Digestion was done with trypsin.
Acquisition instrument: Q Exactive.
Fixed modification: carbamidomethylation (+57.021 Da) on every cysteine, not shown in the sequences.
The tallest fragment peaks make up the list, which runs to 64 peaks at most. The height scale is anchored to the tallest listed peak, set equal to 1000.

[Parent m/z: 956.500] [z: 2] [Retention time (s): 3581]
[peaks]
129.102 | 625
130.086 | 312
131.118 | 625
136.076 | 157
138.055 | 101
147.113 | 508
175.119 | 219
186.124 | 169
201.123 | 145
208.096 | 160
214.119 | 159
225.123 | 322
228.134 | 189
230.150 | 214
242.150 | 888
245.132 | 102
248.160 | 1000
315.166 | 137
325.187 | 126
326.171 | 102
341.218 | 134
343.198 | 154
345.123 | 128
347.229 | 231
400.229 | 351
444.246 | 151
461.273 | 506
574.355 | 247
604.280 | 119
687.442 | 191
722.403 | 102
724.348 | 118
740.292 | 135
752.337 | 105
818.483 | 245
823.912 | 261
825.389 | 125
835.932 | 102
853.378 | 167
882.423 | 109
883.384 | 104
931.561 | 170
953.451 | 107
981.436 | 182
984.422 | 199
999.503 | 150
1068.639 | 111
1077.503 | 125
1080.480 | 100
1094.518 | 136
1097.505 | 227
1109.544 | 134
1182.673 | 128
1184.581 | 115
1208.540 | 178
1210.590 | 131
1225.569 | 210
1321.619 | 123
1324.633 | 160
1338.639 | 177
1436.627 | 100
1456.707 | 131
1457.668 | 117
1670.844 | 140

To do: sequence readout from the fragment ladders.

From precursor m/z 956.500 and charge 2+, the neutral mass comes to 1910.985 Da.

The y ions, taken from the C-terminus, build up from water plus a proton (19.018):
y1 147.113: +128.095 = K
y2 248.160: +101.047 = T
y3 347.229: +99.069 = V
y4 461.273: +114.044 = N
y5 574.355: +113.082 = L/I
y6 687.442: +113.087 = L/I
y7 818.483: +131.041 = M
y8 931.561: +113.078 = L/I
y9 1068.639: +137.078 = H
y10 1182.673: +114.034 = N
y ion 1670.844: +488.171 = a stretch of undetermined residues
Between the last y ion and the whole peptide (MH+): 241.15 = a gap that fits L/I + Q (order open)

b ions, from the N-terminus, starting at a proton (1.007):
b2 242.150: +241.143 = a gap that fits L/I + Q (order open)
b3 343.198: +101.048 = T
b ion 981.436: +638.238 = a stretch of undetermined residues
b ion 1094.518: +113.082 = L/I
b ion 1225.569: +131.051 = M
b ion 1338.639: +113.070 = L/I

The complement of y 1182.673 lies 387.13 from b 343.198: a stretch of undetermined residues

Combined: [gap 241.143]T[gap 387.13]NHLMLLNVTK. These steps give only the mass of each gap. L is written for L/I.

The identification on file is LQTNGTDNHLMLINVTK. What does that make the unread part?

241.143 Da is LQ, whose residues add up to 241.143.
387.13 Da is NGTD, whose residues add up to 387.139.
The peptide's calculated mass is 1910.988 Da.

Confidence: 0.99
Fragment matches: 129.102 = y1-H2O | 130.086 = y1-NH3 | 147.113 = y1 | 186.124 = NV-CO internal | 201.123 = VT internal | 214.119 = NV internal | 225.123 = b2-NH3 | 228.134 = IN internal | 230.150 = y2-H2O | 242.150 = b2 | 245.132 = LM internal | 248.160 = y2 | 315.166 = NVT internal | 325.187 = b3-H2O | 326.171 = b3-NH3 | 341.218 = LIN internal | 343.198 = b3 | 347.229 = y3 | 444.246 = y4-NH3 | 461.273 = y4 | 574.355 = y5 | 604.280 = b11-H2O^2+ | 687.442 = y6 | 818.483 = y7 | 823.912 = b15-H2O^2+ | 835.932 = y15^2+ | 931.561 = y8 | 981.436 = b9 | 1068.639 = y9 | 1077.503 = b10-NH3 | 1094.518 = b10 | 1182.673 = y10 | 1208.540 = b11-NH3 | 1225.569 = b11 | 1321.619 = b12-NH3 | 1338.639 = b12 | 1670.844 = y15